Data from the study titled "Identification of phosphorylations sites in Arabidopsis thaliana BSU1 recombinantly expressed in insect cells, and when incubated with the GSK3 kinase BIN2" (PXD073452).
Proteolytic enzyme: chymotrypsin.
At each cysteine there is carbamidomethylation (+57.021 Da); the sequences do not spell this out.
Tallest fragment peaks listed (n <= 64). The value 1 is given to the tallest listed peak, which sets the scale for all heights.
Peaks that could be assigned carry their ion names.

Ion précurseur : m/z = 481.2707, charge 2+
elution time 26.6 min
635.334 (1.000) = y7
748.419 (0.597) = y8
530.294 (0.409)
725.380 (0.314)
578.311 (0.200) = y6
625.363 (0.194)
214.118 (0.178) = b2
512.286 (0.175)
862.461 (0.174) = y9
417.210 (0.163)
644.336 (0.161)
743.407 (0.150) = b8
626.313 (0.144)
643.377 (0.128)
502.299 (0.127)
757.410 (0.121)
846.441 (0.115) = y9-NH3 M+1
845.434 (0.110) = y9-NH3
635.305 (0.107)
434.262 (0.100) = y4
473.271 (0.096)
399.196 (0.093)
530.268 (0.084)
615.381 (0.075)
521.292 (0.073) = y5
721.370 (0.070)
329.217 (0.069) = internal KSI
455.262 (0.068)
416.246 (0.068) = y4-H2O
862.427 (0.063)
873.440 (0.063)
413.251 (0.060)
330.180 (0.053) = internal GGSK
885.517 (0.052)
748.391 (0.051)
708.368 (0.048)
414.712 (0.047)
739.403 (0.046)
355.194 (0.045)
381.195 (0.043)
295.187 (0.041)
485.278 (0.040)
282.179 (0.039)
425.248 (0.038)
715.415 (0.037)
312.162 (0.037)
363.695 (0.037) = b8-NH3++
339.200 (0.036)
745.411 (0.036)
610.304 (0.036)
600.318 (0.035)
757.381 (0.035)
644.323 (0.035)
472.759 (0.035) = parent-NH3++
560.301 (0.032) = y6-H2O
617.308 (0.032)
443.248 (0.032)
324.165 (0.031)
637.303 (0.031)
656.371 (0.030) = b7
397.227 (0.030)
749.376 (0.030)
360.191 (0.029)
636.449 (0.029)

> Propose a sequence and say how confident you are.
VNLGGSKSIS
How sure: 99%
Close rivals: none